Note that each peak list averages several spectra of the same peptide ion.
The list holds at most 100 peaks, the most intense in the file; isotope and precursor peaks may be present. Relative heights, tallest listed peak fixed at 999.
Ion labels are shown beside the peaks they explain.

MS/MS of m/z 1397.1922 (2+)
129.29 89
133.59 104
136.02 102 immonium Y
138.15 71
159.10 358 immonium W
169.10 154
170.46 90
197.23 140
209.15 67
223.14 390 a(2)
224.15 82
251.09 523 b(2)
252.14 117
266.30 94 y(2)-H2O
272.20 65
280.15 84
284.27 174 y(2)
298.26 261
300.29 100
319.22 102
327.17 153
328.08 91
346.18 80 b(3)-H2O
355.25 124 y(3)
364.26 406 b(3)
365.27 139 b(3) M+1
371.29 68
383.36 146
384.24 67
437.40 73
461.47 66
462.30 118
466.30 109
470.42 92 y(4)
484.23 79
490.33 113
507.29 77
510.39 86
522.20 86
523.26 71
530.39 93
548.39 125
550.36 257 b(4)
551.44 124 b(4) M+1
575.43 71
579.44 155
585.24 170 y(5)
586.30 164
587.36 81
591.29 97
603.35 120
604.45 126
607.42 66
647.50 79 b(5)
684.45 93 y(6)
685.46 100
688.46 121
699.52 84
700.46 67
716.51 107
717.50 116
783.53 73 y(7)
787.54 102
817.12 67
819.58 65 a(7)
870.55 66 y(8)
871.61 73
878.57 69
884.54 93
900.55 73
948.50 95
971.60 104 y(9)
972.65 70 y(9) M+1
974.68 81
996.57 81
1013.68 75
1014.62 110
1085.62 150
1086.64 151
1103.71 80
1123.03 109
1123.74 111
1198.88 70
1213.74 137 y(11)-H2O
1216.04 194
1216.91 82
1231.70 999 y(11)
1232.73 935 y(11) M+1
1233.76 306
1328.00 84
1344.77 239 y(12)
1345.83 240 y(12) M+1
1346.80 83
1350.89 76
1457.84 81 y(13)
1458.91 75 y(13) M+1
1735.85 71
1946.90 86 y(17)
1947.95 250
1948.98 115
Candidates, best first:
1) SYIWPVTPDNYLLPYTSVVDDAHK	very high
Monoisotopic mass: 2792.3697 Da

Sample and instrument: The sample was taken from Zea mays. Method used for fragmentation: HCD. Fragment m/z values are accurate only to about 0.5.